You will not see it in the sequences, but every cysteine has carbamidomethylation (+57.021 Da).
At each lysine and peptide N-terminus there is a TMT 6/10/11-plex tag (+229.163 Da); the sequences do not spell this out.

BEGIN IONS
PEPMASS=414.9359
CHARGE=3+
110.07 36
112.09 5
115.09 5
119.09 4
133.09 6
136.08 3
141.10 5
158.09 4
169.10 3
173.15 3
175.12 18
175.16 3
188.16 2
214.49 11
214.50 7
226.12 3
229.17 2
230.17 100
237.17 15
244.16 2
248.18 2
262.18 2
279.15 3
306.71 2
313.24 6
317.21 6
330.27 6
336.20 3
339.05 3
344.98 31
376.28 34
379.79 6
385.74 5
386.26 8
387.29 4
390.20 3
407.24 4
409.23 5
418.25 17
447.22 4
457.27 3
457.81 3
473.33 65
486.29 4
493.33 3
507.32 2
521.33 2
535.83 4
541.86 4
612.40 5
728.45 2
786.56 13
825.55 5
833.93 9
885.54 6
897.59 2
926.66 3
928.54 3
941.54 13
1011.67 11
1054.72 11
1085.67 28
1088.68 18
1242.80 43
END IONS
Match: STPVRPK - leaning
Fragment matches: y1 at 376.28, y2 at 473.33, y2++ at 237.17, y5 at 825.55, b1 at 317.21, b2 at 418.25, b5++ at 385.74, y3-NH3 at 612.40, y3-NH3++ at 306.71, prec at 1242.80, imm. R-NH3 at 112.09, whole tag at 230.17

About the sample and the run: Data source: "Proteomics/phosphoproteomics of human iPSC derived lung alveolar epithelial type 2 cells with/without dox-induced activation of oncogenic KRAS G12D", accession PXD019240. This sample is of Homo sapiens origin. Sample conditions: strain: iPSC line with NKX2-1 GFP and SFTPC tdTomato reporters; material: iPSC-derived alveolar epithelial type 2 cells; genotype: doxycycline-inducible KRAS G12D in AAVS1; extract: whole proteome; tmt mix: doxycycline vs vehicle. Proteins were digested with trypsin. Measurements were performed with Q Exactive HF-X as the instrument. Fragment peaks have been charge-reduced to 1+ wherever their charge could be determined.